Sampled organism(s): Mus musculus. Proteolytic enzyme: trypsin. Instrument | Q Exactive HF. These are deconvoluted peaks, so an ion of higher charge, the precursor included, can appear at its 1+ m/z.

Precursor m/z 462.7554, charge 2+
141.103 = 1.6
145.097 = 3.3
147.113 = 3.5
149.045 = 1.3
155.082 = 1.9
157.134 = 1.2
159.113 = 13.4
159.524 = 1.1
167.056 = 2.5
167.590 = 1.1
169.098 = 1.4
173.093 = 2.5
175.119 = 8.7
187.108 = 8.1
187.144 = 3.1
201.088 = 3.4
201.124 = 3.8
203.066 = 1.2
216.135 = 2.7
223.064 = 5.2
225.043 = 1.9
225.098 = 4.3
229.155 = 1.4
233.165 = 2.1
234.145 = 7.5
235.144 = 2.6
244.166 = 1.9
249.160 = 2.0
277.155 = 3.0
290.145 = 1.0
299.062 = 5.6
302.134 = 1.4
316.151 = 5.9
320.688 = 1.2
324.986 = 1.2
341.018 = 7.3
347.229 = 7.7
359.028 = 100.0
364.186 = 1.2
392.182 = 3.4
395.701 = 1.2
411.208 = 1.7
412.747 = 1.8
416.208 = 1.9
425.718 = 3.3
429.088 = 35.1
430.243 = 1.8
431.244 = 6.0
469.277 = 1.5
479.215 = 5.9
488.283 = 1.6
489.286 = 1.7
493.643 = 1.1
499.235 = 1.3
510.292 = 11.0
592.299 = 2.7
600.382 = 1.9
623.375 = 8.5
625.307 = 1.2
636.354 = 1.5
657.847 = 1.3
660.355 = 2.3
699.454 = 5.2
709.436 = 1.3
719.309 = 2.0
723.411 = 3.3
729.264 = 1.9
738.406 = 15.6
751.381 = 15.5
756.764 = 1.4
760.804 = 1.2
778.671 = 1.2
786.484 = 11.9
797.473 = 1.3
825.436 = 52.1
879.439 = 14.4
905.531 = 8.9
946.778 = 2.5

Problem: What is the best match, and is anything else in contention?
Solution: {"VSDIYLSK": 0.99}

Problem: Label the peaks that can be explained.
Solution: 147.113 = y1, 234.145 = y2, 347.229 = y3, 510.292 = y4, 623.375 = y5, 738.406 = y6, 825.436 = y7, 187.108 = b2, 302.134 = b3, 216.135 = y2-H2O, 169.098 = b2-H2O, 159.113 = a2, 316.151 = internal SDI, 364.186 = internal YLS, 392.182 = internal DIY, 479.215 = internal SDIY

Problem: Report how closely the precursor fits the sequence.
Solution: Calculated m/z 462.7555 implies an error of -0.2 ppm.